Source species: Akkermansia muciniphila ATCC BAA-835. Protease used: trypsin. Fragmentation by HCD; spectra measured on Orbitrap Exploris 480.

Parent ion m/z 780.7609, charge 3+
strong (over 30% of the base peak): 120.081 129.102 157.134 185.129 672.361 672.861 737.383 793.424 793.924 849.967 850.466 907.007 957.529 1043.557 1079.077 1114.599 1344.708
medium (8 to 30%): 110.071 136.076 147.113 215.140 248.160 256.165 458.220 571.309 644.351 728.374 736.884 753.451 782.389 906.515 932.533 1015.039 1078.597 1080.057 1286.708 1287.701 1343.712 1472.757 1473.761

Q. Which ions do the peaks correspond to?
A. y1 +K (147.113), y2 +T (248.160), y8 (932.533), y11 +PQE (1286.708), y12 +G (1343.712), y12^2+ (672.361), y13 +E (1472.757), y13^2+ (736.884), y14^2+ +L (793.424), y15^2+ +L (849.967), y16^2+ +L (906.515), b2 +LA (185.129), b3 +A (256.165), y1-H2O (129.102), y9-H2O (1043.557), y13-NH3^2+ (728.374), a2 (157.134), int. TL (215.140), y12^2+ isotope (672.861), y14^2+ isotope (793.924), y11 isotope (1287.701), y12 isotope (1344.708), y13 isotope (1473.761)

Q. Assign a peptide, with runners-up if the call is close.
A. LAAGDTLLLEGPQEGMNRILTK, probability 0.99

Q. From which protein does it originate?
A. TrkA-C domain protein (Amuc_1490, B2UL39), residues 378 to 399.

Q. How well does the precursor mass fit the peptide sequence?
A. The m/z should be 780.7579 in theory, so the error is +3.8 ppm.

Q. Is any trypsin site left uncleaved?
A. No cut occurred after R18, so the count is 1.

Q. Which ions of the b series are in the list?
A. b2 and b3.